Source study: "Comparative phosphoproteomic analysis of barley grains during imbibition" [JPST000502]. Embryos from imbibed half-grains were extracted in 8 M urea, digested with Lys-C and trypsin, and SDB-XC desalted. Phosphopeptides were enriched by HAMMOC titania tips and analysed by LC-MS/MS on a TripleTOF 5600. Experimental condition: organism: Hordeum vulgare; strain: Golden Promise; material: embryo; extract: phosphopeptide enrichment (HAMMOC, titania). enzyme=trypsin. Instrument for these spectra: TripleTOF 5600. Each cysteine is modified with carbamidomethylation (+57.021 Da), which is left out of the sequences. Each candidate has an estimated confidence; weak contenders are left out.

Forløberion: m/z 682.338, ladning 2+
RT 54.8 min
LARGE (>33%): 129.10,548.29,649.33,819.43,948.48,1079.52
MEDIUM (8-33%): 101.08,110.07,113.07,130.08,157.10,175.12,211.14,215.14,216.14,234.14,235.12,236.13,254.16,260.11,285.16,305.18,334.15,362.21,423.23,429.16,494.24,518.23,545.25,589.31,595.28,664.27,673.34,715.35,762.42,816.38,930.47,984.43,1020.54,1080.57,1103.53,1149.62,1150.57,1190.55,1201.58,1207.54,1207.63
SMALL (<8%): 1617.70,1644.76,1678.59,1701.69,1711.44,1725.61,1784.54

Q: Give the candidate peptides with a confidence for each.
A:
1) GVQMEGLTWGASK | 99%

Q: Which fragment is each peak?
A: y2 234.14, y3 305.18, y5 548.29, y6 649.33, y7 762.42, y8 819.43, y9 948.48, y10 1079.52, b2 157.10, b3 285.16, b5 545.25, b7 715.35, b8 816.38, y9-H2O 930.47, y11-NH3 1190.55, y11-H2O++ 595.28, a2 129.10, precursor-H2O++ 673.34, int LT 215.14

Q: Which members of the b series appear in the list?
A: b2, b3, b5, b7 and b8.

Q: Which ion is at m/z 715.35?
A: The identity of the m/z 715.35 peak is b7: the first 7 residues (GVQMEGL), charge 1+.

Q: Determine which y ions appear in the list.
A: y2, y3, y5, y6, y7, y8, y9 and y10.

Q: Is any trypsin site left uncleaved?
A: None.